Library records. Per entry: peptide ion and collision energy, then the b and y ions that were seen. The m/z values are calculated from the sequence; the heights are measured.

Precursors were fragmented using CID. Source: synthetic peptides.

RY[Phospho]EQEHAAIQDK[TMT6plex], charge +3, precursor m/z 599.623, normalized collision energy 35
  moz=497.693 relInt=100 assignment=b7 2+
  moz=533.211 relInt=88 assignment=b8 2+
  moz=619.361 relInt=65 assignment=y3
  moz=462.174 relInt=63 assignment=b6 2+
  moz=589.753 relInt=41 assignment=b9 2+
  moz=732.445 relInt=40 assignment=y4
  moz=653.782 relInt=39 assignment=b10 2+
  moz=376.276 relInt=35 assignment=y1
  moz=803.482 relInt=35 assignment=y5
  moz=491.303 relInt=33 assignment=y2
  moz=570.814 relInt=23 assignment=y8 2+
  moz=711.296 relInt=22 assignment=b11 2+
  moz=786.282 relInt=19 assignment=b5
  moz=506.293 relInt=17 assignment=y7 2+
  moz=874.520 relInt=16 assignment=y6
  moz=529.181 relInt=11 assignment=b3
  moz=923.341 relInt=9 assignment=b6
  moz=657.239 relInt=5 assignment=b4
  moz=400.138 relInt=3 assignment=b2
  moz=634.843 relInt=3 assignment=y9 2+
  moz=699.365 relInt=3 assignment=y10 2+
  moz=820.880 relInt=3 assignment=y11 2+
  moz=994.378 relInt=3 assignment=b7
  moz=310.184 relInt=2 assignment=y3 2+
  moz=366.726 relInt=2 assignment=y4 2+
  moz=437.763 relInt=2 assignment=y6 2+
  moz=246.155 relInt=1 assignment=y2 2+
  moz=393.645 relInt=1 assignment=b5 2+
  moz=402.245 relInt=1 assignment=y5 2+
  moz=1011.578 relInt=1 assignment=y7
  moz=1065.415 relInt=1 assignment=b8

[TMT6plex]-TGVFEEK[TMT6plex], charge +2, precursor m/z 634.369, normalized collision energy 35
  moz=781.429 relInt=100 assignment=y4
  moz=487.308 relInt=78 assignment=b3
  moz=505.318 relInt=69 assignment=y2
  moz=376.276 relInt=60 assignment=y1
  moz=763.419 relInt=59 assignment=b5
  moz=937.519 relInt=59 assignment=y6
  moz=892.461 relInt=45 assignment=b6
  moz=388.239 relInt=33 assignment=b2
  moz=331.218 relInt=23 assignment=b1
  moz=880.498 relInt=16 assignment=y5
  moz=469.263 relInt=4 assignment=y6 2+

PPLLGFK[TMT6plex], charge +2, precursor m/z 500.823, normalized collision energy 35
  moz=580.366 relInt=100 assignment=y3
  moz=693.450 relInt=61 assignment=y4
  moz=452.297 relInt=57 assignment=y6 2+
  moz=421.281 relInt=33 assignment=b4
  moz=376.276 relInt=27 assignment=y1
  moz=523.344 relInt=25 assignment=y2
  moz=308.197 relInt=20 assignment=b3
  moz=806.534 relInt=19 assignment=y5
  moz=625.371 relInt=14 assignment=b6
  moz=903.586 relInt=9 assignment=y6
  moz=478.302 relInt=8 assignment=b5
  moz=195.113 relInt=3 assignment=b2
  moz=347.228 relInt=3 assignment=y4 2+
  moz=403.771 relInt=3 assignment=y5 2+

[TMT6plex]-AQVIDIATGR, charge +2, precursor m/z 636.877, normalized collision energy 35
  moz=517.309 relInt=100 assignment=y5
  moz=756.445 relInt=100 assignment=b5
  moz=528.334 relInt=15 assignment=b3
  moz=429.266 relInt=13 assignment=b2
  moz=745.420 relInt=9 assignment=y7
  moz=869.529 relInt=9 assignment=b6
  moz=940.567 relInt=9 assignment=b7
  moz=972.547 relInt=8 assignment=y9
  moz=301.207 relInt=7 assignment=b1
  moz=844.489 relInt=7 assignment=y8
  moz=641.418 relInt=5 assignment=b4
  moz=316.672 relInt=3 assignment=y6 2+
  moz=404.225 relInt=3 assignment=y4
  moz=1098.636 relInt=3 assignment=b9
  moz=1041.614 relInt=2 assignment=b8
  moz=333.188 relInt=1 assignment=y3

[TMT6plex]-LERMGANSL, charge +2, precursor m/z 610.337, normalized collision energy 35
  moz=544.790 relInt=100 assignment=b8 2+
  moz=501.274 relInt=85 assignment=b7 2+
  moz=472.297 relInt=36 assignment=b2
  moz=748.377 relInt=35 assignment=y7
  moz=592.276 relInt=26 assignment=y6
  moz=877.420 relInt=24 assignment=y8
  moz=444.252 relInt=19 assignment=b6 2+
  moz=343.254 relInt=13 assignment=b1
  moz=887.497 relInt=9 assignment=b6
  moz=219.134 relInt=7 assignment=y2
  moz=628.398 relInt=7 assignment=b3
  moz=1001.540 relInt=7 assignment=b7
  moz=380.223 relInt=5 assignment=b4 2+
  moz=408.734 relInt=5 assignment=b5 2+
  moz=816.460 relInt=3 assignment=b5
  moz=333.177 relInt=2 assignment=y3
  moz=461.235 relInt=2 assignment=y5
  moz=759.438 relInt=2 assignment=b4
  moz=374.692 relInt=1 assignment=y7 2+
  moz=439.213 relInt=1 assignment=y8 2+
  moz=1088.572 relInt=1 assignment=b8

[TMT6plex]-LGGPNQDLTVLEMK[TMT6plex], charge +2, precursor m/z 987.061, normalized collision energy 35
  moz=911.478 relInt=100 assignment=b7
  moz=1062.643 relInt=79 assignment=y7
  moz=749.443 relInt=58 assignment=y4
  moz=507.316 relInt=48 assignment=y2
  moz=636.359 relInt=40 assignment=y3
  moz=1224.679 relInt=34 assignment=b10
  moz=1466.805 relInt=34 assignment=b12
  moz=1630.867 relInt=33 assignment=y13
  moz=949.559 relInt=32 assignment=y6
  moz=376.276 relInt=29 assignment=y1
  moz=1177.670 relInt=24 assignment=y8
  moz=1337.763 relInt=24 assignment=b11
  moz=848.511 relInt=23 assignment=y5
  moz=1125.610 relInt=22 assignment=b9
  moz=1024.562 relInt=19 assignment=b8
  moz=1516.824 relInt=18 assignment=y11
  moz=343.254 relInt=17 assignment=b1
  moz=1597.846 relInt=17 assignment=b13
  moz=400.276 relInt=15 assignment=b2
  moz=457.297 relInt=15 assignment=b3
  moz=1573.846 relInt=15 assignment=y12
  moz=796.451 relInt=14 assignment=b6
  moz=815.937 relInt=14 assignment=y13 2+
  moz=668.393 relInt=10 assignment=b5
  moz=554.350 relInt=8 assignment=b4
  moz=1305.729 relInt=7 assignment=y9
  moz=758.916 relInt=4 assignment=y11 2+
  moz=1419.771 relInt=3 assignment=y10
  moz=787.427 relInt=2 assignment=y12 2+
  moz=531.825 relInt=1 assignment=y7 2+

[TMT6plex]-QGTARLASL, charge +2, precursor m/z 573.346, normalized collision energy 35
  moz=516.298 relInt=100 assignment=b3
  moz=788.462 relInt=17 assignment=y8
  moz=507.798 relInt=12 assignment=b8 2+
  moz=372.222 relInt=10 assignment=b5 2+
  moz=358.229 relInt=8 assignment=b1
  moz=464.282 relInt=8 assignment=b7 2+
  moz=587.335 relInt=3 assignment=b4
  moz=219.134 relInt=2 assignment=y2
  moz=428.764 relInt=2 assignment=b6 2+
  moz=630.393 relInt=2 assignment=y6
  moz=731.441 relInt=2 assignment=y7
  moz=415.250 relInt=1 assignment=b2
  moz=927.557 relInt=1 assignment=b7

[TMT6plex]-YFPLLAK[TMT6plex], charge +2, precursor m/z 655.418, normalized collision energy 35
  moz=770.534 relInt=100 assignment=y5
  moz=540.302 relInt=67 assignment=b2
  moz=393.234 relInt=43 assignment=b1
  moz=917.602 relInt=42 assignment=y6
  moz=447.313 relInt=21 assignment=y2
  moz=376.276 relInt=15 assignment=y1
  moz=560.397 relInt=15 assignment=y3
  moz=863.523 relInt=14 assignment=b5
  moz=934.560 relInt=10 assignment=b6
  moz=750.439 relInt=9 assignment=b4
  moz=673.481 relInt=5 assignment=y4
  moz=637.355 relInt=3 assignment=b3
  moz=459.305 relInt=1 assignment=y6 2+

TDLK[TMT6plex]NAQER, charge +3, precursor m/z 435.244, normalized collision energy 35
  moz=544.325 relInt=100 assignment=y7 2+
  moz=344.216 relInt=88 assignment=b4 2+
  moz=617.300 relInt=56 assignment=y5
  moz=175.119 relInt=46 assignment=y1
  moz=487.783 relInt=44 assignment=y6 2+
  moz=565.306 relInt=39 assignment=b8 2+
  moz=503.257 relInt=35 assignment=y4
  moz=401.237 relInt=32 assignment=b5 2+
  moz=217.082 relInt=25 assignment=b2
  moz=330.166 relInt=21 assignment=b3
  moz=304.162 relInt=19 assignment=y2
  moz=601.838 relInt=14 assignment=y8 2+
  moz=500.785 relInt=10 assignment=b7 2+
  moz=309.154 relInt=6 assignment=y5 2+
  moz=687.424 relInt=4 assignment=b4
  moz=216.614 relInt=3 assignment=y3 2+
  moz=252.132 relInt=3 assignment=y4 2+

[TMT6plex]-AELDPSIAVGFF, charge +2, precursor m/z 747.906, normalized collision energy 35
  moz=955.530 relInt=100 assignment=b7
  moz=1125.635 relInt=79 assignment=b9
  moz=1026.567 relInt=63 assignment=b8
  moz=469.245 relInt=53 assignment=y4
  moz=540.282 relInt=53 assignment=y5
  moz=658.361 relInt=37 assignment=b4
  moz=1182.657 relInt=37 assignment=b10
  moz=370.176 relInt=26 assignment=y3
  moz=313.155 relInt=16 assignment=y2
  moz=543.334 relInt=11 assignment=b3
  moz=837.451 relInt=11 assignment=y8
  moz=842.446 relInt=11 assignment=b6
  moz=653.366 relInt=5 assignment=y6

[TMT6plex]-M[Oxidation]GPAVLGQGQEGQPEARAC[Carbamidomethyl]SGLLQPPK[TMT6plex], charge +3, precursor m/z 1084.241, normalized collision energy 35
  moz=1341.171 relInt=100 assignment=b24 2+
  moz=570.381 relInt=53 assignment=y3
  moz=763.937 relInt=21 assignment=y12 2+
  moz=969.525 relInt=21 assignment=y16 2+
  moz=1277.141 relInt=21 assignment=b23 2+
  moz=1437.758 relInt=21 assignment=y26 2+
  moz=376.276 relInt=16 assignment=y1
  moz=876.985 relInt=16 assignment=y14 2+
  moz=1275.668 relInt=16 assignment=y22 2+
  moz=1219.126 relInt=11 assignment=y21 2+
  moz=1220.599 relInt=11 assignment=b22 2+
  moz=698.440 relInt=5 assignment=y4
  moz=814.469 relInt=5 assignment=b6
  moz=976.497 relInt=5 assignment=b17 2+
  moz=1126.586 relInt=5 assignment=y19 2+
  moz=1325.203 relInt=5 assignment=y23 2+
  moz=1409.248 relInt=5 assignment=y25 2+
  moz=1498.752 relInt=5 assignment=b13

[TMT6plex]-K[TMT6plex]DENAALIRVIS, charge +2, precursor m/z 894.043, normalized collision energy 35
  moz=841.522 relInt=100 assignment=b11 2+
  moz=702.455 relInt=61 assignment=b2
  moz=784.980 relInt=54 assignment=b10 2+
  moz=1085.631 relInt=50 assignment=y10
  moz=735.446 relInt=47 assignment=b9 2+
  moz=600.853 relInt=31 assignment=b7 2+
  moz=771.509 relInt=24 assignment=y7
  moz=1200.699 relInt=21 assignment=b7
  moz=544.311 relInt=18 assignment=b6 2+
  moz=657.395 relInt=15 assignment=b8 2+
  moz=956.589 relInt=15 assignment=y9
  moz=587.428 relInt=14 assignment=b1
  moz=1087.615 relInt=10 assignment=b6
  moz=831.498 relInt=9 assignment=b3
  moz=842.546 relInt=8 assignment=y8
  moz=1016.578 relInt=6 assignment=b5
  moz=1313.783 relInt=6 assignment=b8
  moz=945.541 relInt=5 assignment=b4
  moz=700.472 relInt=4 assignment=y6
  moz=474.303 relInt=3 assignment=y4
  moz=1568.952 relInt=1 assignment=b10

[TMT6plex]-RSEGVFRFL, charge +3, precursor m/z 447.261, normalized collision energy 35
  moz=582.340 relInt=100 assignment=y4
  moz=301.677 relInt=61 assignment=b3 2+
  moz=738.430 relInt=36 assignment=y6
  moz=379.722 relInt=20 assignment=b5 2+
  moz=453.256 relInt=19 assignment=b6 2+
  moz=330.187 relInt=13 assignment=b4 2+
  moz=681.408 relInt=13 assignment=y5
  moz=193.639 relInt=12 assignment=b1 2+
  moz=435.271 relInt=12 assignment=y3
  moz=237.155 relInt=9 assignment=b2 2+
  moz=279.170 relInt=9 assignment=y2
  moz=369.719 relInt=5 assignment=y6 2+
  moz=531.306 relInt=5 assignment=b7 2+
  moz=604.841 relInt=5 assignment=b8 2+
  moz=867.472 relInt=5 assignment=y7
  moz=291.674 relInt=4 assignment=y4 2+
  moz=132.102 relInt=3 assignment=y1
  moz=341.208 relInt=3 assignment=y5 2+
  moz=386.271 relInt=3 assignment=b1
  moz=954.504 relInt=3 assignment=y8
  moz=473.303 relInt=1 assignment=b2
  moz=758.436 relInt=1 assignment=b5